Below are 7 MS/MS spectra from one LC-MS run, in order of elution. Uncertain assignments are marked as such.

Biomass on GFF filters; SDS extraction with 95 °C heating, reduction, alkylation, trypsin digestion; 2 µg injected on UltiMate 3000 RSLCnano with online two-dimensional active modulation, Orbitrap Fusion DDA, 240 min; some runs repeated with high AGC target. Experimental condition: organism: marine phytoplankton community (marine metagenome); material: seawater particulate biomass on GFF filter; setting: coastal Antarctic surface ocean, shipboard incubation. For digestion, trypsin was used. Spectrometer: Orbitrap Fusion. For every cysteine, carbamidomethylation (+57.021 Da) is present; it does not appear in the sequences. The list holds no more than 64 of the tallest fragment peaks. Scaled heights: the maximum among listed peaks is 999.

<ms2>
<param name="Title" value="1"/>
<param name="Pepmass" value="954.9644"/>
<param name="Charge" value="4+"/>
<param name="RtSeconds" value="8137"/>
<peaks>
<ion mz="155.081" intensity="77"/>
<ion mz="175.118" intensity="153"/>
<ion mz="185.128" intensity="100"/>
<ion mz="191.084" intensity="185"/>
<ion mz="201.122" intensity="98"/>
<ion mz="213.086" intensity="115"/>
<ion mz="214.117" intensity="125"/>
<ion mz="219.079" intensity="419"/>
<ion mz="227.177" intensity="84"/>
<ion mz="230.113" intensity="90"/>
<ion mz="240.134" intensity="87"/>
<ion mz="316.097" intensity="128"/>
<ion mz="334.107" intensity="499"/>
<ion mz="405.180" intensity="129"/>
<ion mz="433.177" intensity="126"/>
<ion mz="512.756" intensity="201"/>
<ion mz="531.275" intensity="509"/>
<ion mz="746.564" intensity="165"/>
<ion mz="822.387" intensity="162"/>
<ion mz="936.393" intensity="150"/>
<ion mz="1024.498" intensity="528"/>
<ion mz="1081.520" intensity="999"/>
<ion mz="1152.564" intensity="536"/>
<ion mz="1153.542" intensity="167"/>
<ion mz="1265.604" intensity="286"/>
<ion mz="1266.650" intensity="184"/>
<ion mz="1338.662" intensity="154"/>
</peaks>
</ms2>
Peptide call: M[Oxidation]ADVTSGGLFM[Oxidation]PADSTEKPSEGLVVLAGPGTTHPETGK
ID confidence: toss-up, 60%
Marked peaks: 155.081: b2-CH4SO+; 185.128: internal LA; 191.084: a2+; 201.122: internal VT; 219.079: b2+; 316.097: b3-H2O+; 334.107: b3+; 405.180: a4+; 433.177: b4+; 512.756: y10++; 531.275: y5+; 1024.498: y10+; 1081.520: y11+; 1152.564: y12+

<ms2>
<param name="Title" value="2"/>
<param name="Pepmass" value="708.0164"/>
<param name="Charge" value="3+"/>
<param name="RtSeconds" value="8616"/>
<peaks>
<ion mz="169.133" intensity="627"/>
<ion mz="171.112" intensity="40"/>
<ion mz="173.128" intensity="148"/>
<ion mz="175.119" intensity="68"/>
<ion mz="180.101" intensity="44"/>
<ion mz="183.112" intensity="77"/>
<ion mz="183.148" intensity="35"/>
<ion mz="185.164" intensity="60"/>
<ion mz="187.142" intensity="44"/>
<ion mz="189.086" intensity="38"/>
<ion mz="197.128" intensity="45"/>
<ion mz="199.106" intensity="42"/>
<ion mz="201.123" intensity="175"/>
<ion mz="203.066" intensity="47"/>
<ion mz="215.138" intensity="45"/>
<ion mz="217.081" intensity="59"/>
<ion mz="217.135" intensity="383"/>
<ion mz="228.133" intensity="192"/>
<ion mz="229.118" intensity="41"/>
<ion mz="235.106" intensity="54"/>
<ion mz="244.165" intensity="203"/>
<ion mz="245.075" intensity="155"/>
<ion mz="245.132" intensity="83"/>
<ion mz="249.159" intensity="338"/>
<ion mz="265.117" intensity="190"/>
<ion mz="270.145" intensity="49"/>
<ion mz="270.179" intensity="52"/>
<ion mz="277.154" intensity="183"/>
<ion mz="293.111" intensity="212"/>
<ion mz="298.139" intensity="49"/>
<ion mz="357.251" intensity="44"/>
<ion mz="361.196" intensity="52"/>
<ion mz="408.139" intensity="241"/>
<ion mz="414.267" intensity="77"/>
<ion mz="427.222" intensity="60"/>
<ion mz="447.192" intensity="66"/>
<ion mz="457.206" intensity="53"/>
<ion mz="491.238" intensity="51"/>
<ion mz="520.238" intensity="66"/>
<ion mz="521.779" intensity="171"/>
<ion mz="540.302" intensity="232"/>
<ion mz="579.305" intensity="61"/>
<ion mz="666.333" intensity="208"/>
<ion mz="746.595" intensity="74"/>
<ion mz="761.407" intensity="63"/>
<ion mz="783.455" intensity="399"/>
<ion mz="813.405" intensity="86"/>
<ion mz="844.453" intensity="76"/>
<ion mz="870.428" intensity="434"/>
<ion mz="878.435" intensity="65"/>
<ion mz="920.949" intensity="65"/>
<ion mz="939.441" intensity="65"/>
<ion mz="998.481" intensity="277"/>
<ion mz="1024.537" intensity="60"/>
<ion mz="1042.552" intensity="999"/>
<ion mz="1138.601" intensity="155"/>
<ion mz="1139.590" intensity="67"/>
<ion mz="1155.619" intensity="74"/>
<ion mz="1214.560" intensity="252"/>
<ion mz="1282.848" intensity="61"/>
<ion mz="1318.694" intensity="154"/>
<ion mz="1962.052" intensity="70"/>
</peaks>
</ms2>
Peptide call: LMDSIDEYIPTPVRDTEK
ID confidence: very likely, 90%
Marked peaks: 180.101: y3-H2O++; 217.135: a2+; 245.132: b2+; 408.139: internal DEY; 447.192: b4+; 521.779: y9++; 844.453: y7+; 939.441: y16++; 1024.537: y9-H2O+; 1042.552: y9+; 1138.601: y10-NH3+; 1155.619: y10+; 1318.694: y11+

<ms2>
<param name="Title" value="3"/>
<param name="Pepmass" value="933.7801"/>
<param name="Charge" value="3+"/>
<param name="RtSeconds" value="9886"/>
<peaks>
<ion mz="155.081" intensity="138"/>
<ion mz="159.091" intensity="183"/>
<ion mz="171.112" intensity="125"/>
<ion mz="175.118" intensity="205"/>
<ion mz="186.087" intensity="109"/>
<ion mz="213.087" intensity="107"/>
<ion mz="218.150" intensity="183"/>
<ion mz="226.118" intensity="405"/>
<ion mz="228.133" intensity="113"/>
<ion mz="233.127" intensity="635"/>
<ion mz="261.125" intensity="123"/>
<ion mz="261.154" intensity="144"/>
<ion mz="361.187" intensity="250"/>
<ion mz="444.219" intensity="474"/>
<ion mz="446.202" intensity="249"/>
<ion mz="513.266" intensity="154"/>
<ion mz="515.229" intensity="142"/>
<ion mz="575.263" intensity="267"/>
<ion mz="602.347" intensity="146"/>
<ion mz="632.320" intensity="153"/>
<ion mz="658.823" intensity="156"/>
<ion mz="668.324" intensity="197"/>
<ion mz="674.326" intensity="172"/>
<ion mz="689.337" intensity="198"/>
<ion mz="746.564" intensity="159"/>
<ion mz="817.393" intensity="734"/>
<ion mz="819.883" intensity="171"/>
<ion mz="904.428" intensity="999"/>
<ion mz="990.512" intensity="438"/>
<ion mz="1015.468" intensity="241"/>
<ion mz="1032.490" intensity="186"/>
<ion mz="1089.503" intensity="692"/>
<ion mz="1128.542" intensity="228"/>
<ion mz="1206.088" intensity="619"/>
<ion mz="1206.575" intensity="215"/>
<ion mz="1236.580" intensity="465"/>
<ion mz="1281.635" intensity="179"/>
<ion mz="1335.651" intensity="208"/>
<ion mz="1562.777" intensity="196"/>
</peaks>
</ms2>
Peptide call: no reliable match
Several fragments fit a peptide of similar m/z: SGPFGQIFRPDNFVFGQSGAGNNWAK [z=3] - 218.150: y2+; 446.202: b5+; 632.320: y5+; 689.337: y6+; 817.393: y8+; 904.428: y9+; 990.512: b9+; 1032.490: y10+; 1089.503: y11+; 1236.580: y12+; 1335.651: y13+; 1562.777: b14+

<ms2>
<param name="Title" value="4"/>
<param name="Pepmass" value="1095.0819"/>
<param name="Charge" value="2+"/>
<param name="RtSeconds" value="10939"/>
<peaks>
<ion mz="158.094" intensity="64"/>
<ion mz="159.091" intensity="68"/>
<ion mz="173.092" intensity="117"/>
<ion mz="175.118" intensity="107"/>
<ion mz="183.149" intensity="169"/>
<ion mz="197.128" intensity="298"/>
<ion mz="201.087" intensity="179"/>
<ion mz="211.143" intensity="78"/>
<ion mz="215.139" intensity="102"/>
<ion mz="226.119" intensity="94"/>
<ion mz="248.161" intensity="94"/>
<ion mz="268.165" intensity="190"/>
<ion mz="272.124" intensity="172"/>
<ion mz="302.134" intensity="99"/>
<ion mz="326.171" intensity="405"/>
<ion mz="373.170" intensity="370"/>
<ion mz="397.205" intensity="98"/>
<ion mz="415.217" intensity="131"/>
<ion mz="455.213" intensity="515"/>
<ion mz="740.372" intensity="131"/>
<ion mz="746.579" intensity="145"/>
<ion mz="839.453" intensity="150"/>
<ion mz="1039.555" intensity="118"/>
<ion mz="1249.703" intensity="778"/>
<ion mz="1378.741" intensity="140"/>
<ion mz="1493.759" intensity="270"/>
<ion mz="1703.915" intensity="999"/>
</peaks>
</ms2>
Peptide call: LTAEAPLDEPITVVTYEVTK
ID confidence: near certain, 99%
Marked peaks: 173.092: internal TA; 183.149: internal PL-CO; 197.128: b2-H2O+; 201.087: internal AE; 211.143: internal PL; 215.139: b2+; 248.161: y2+; 268.165: b3-H2O+; 272.124: internal AEA; 302.134: internal TAE; 326.171: internal PLD; 373.170: internal TAEA; 397.205: b4-H2O+; 415.217: b4+; 455.213: internal PLDE; 740.372: y6+; 839.453: y7+; 1039.555: y9+; 1249.703: y11+; 1378.741: y12+; 1493.759: y13+; 1703.915: y15+

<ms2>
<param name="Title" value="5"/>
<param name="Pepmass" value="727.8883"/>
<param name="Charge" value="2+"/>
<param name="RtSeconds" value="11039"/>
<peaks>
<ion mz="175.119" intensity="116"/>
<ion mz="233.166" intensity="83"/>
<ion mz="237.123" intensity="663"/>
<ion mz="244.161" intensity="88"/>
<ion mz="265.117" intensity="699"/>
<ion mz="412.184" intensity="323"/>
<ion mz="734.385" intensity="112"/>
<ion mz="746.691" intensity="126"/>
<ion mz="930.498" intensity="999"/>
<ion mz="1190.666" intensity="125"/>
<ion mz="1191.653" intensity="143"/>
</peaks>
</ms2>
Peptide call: TYFLPVTLDMVR
ID confidence: very likely, 90%
Marked peaks: 175.119: y1+; 237.123: a2+; 265.117: b2+; 412.184: b3+; 734.385: y6+; 930.498: y8+; 1190.666: y10+

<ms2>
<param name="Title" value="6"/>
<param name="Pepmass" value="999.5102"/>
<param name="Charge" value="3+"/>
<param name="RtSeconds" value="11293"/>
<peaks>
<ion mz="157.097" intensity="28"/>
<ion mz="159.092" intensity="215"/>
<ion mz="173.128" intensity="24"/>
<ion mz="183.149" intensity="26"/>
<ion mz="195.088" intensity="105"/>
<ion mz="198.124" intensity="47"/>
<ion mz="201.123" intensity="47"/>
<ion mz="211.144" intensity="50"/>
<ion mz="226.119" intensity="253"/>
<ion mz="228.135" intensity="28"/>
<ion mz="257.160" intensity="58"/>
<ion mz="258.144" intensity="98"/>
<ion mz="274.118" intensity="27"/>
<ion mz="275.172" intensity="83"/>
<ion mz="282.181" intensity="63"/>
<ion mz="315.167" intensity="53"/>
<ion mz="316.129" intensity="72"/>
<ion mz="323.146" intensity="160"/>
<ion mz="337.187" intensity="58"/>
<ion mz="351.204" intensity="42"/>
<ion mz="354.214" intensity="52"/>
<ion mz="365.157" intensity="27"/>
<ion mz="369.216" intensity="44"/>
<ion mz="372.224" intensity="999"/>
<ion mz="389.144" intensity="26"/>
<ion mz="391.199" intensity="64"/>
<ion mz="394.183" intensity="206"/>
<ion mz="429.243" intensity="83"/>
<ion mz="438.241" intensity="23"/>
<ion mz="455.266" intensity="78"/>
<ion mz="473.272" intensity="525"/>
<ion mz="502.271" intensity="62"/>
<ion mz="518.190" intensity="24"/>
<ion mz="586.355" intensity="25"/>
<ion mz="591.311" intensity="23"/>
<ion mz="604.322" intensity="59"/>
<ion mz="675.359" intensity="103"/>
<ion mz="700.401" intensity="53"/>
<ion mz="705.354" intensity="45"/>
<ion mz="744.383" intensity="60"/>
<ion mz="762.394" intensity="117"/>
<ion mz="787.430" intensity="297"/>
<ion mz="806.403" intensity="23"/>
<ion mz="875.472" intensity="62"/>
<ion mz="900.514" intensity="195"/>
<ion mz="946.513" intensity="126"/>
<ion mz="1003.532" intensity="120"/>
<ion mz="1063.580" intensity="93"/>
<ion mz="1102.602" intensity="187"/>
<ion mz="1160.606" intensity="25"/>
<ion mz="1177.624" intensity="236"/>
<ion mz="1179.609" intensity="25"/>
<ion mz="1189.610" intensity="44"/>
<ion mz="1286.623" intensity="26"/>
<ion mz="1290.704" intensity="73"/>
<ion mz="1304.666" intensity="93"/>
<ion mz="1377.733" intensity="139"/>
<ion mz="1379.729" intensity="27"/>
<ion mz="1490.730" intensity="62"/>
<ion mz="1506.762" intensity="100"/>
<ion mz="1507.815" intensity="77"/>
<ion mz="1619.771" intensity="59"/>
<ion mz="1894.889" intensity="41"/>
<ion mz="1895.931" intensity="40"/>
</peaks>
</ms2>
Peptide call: unidentified

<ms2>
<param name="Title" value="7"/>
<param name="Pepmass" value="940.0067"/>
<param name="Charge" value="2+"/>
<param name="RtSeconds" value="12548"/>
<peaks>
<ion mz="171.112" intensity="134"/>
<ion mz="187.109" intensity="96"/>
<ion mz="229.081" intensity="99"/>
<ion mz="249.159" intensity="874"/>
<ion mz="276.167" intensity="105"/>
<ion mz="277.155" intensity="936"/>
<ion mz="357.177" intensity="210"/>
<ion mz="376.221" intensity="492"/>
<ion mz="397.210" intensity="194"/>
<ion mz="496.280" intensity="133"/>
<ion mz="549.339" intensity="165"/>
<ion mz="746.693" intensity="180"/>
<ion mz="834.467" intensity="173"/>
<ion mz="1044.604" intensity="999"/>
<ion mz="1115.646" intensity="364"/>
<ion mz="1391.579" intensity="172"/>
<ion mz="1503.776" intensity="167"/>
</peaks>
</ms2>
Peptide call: YIVAADMAPIADVFAALK
ID confidence: very likely, 90%
Marked peaks: 171.112: internal VA; 249.159: a2+; 277.155: b2+; 357.177: internal VAAD; 376.221: b3+; 397.210: internal PIAD; 549.339: y5+; 834.467: y8+; 1044.604: y10+; 1115.646: y11+; 1503.776: y15+